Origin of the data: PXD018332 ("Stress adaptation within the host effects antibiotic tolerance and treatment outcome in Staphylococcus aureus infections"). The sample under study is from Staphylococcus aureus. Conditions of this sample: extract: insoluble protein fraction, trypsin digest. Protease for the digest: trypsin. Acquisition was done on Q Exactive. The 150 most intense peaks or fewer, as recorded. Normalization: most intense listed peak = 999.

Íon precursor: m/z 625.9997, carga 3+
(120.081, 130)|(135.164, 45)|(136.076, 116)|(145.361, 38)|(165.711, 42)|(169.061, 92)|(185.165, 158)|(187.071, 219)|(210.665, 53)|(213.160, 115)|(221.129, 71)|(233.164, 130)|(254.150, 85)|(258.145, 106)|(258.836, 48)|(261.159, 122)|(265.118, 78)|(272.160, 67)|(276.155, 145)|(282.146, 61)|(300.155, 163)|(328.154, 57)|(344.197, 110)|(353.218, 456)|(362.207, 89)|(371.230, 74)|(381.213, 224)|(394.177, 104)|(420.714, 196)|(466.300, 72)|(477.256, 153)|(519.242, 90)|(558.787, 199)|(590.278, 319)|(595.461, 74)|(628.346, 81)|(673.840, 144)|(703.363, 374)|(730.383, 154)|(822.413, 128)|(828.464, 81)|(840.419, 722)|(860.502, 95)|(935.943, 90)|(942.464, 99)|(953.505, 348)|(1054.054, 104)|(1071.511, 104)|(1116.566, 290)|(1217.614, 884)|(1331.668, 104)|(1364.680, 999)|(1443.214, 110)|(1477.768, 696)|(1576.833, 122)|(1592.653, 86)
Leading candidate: EGLVLFTYLHLANEEK
Est. probability: 99%
Mods: none
Calculated mass: 1874.9778 Da
Mass error: -0.3 ppm
Explained intensity: 79%
Assigned peaks: 120.081 imm. F | 136.076 imm. Y | 169.061 b2-H2O | 185.165 internal LV-CO | 187.071 b2 | 213.160 internal LV | 233.164 internal LF-CO | 258.145 y2-H2O | 261.159 internal LF | 265.118 internal TY | 272.160 a3 | 276.155 y2 | 282.146 b3-H2O | 300.155 b3 | 344.197 internal LFT-H2O | 362.207 internal LFT | 381.213 b4-H2O | 420.714 y7++ | 477.256 y8++ | 519.242 y4 | 558.787 y9++ | 590.278 y5 | 673.840 y11-H2O++ | 703.363 y6 | 730.383 y12-H2O++ | 822.413 y7-H2O | 840.419 y7 | 953.505 y8 | 1116.566 y9 | 1217.614 y10 | 1364.680 y11 | 1477.768 y12 | 1576.833 y13